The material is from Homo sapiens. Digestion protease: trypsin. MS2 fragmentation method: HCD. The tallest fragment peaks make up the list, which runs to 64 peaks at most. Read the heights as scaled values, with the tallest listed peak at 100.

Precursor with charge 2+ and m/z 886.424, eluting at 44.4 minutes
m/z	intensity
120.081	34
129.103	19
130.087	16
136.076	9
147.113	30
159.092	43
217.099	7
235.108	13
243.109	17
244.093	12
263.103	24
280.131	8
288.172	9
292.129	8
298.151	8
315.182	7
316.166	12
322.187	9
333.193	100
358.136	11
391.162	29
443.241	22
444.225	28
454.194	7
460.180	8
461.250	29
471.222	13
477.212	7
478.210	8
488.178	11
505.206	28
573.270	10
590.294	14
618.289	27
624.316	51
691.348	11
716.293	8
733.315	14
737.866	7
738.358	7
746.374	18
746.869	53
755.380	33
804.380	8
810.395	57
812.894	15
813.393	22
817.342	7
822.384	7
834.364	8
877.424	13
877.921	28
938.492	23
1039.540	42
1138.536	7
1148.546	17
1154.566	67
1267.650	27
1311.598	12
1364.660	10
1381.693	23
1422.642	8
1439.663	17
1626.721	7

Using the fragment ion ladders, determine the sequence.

At charge 2+, a precursor m/z of 886.424 gives a neutral mass of 1770.833 Da.

y series, read from the C-terminus, beginning at water plus a proton (19.018):
y1 147.113: +128.095 = K
y2 333.193: +186.080 = W
y3 461.250: +128.057 = Q
y4 624.316: +163.066 = Y
y5 810.395: +186.079 = W
y6 938.492: +128.097 = K
y7 1039.540: +101.048 = T
y8 1154.566: +115.026 = D
y9 1267.650: +113.084 = L/I
y10 1381.693: +114.043 = N
Final y -> MH+: 390.15 = unidentified residues

From the N-terminus, the b series, with one proton (1.007) as its origin:
b2 263.103: +262.096 = a mass that would fit D + F, or M + M
b3 391.162: +128.059 = Q
b4 505.206: +114.044 = N
b5 618.289: +113.083 = L/I
b6 733.315: +115.026 = D
b7 834.364: +101.049 = T
b9 1148.546: +314.182 = a mass that would fit K + W
b10 1311.598: +163.052 = Y
b11 1439.663: +128.065 = Q
From the last b ion to the whole peptide (MH+ - H2O): 314.17 = a mass that would fit K + W

Reading, N- to C-terminus: [262.096]QNLDTKWYQWK (unresolved stretches are given as masses). L is written for L/I.

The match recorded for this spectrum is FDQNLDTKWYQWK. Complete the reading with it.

262.096 = FD (calculated 262.095)
The peptide's calculated mass is 1770.837 Da.

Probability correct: 99%
Assigned peaks: 147.113 = y1 | 333.193 = y2 | 461.250 = y3 | 624.316 = y4 | 810.395 = y5 | 938.492 = y6 | 1039.540 = y7 | 1154.566 = y8 | 1267.650 = y9 | 1381.693 = y10 | 691.348 = y10^2+ | 755.380 = y11^2+ | 812.894 = y12^2+ | 263.103 = b2 | 391.162 = b3 | 505.206 = b4 | 618.289 = b5 | 733.315 = b6 | 834.364 = b7 | 1148.546 = b9 | 1311.598 = b10 | 1439.663 = b11 | 129.103 = y1-H2O | 130.087 = y1-NH3 | 315.182 = y2-H2O | 316.166 = y2-NH3 | 443.241 = y3-H2O | 444.225 = y3-NH3 | 1364.660 = y10-NH3 | 746.374 = y11-H2O^2+ | 746.869 = y11-NH3^2+ | 488.178 = b4-NH3 | 716.293 = b6-NH3 | 817.342 = b7-NH3 | 1422.642 = b11-NH3 | 235.108 = a2 | 477.212 = a4 | 590.294 = a5 | 877.424 = p-H2O^2+ | 877.921 = p-NH3^2+ | 243.109 = internal QN | 244.093 = internal DQ | 292.129 = internal YQ | 358.136 = internal DQN | 471.222 = internal DQNL | 478.210 = internal WYQ | 120.081 = imm. F | 136.076 = imm. Y | 159.092 = imm. W | 813.393 = y12^2+ iso1